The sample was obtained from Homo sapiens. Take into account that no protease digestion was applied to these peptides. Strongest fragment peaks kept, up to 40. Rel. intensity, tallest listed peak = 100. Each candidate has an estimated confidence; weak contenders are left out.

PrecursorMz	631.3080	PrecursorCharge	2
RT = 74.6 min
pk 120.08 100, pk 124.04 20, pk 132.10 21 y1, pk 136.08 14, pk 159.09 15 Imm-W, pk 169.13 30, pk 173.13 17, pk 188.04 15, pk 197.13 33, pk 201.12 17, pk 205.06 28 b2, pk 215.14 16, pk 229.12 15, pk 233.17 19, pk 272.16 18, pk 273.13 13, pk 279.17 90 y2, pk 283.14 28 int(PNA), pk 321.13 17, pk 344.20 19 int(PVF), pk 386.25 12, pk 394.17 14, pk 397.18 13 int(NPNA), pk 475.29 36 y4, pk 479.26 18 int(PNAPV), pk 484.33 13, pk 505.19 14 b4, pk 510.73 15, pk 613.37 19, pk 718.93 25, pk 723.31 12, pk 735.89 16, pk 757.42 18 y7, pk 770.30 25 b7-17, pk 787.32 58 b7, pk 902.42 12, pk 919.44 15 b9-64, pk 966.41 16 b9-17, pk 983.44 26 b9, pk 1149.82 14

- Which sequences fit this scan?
  GM(+15.99)WNPNAPVFL
Match probability: 0.99

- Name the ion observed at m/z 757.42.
  The peak at m/z 757.42 is the ion y7, which here means the last 7 residues (PNAPVFL), charge 1+.

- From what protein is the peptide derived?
  Rab GTPase-activating protein 1-like (RABGAP1L, Q5R372), residues 367 to 377.

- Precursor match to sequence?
  That is an error of +4.2 ppm, since the calculated m/z is 631.3053.